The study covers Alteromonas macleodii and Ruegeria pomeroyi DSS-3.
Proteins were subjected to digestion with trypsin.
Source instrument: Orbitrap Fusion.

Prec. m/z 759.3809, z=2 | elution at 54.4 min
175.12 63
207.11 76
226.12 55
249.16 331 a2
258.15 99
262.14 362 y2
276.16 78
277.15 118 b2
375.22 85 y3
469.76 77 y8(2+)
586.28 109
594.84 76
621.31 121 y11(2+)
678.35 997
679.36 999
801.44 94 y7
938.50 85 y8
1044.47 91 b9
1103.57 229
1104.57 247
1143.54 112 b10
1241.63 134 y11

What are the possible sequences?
{"LYSTDHAQQVIDK": "confident, 99%"}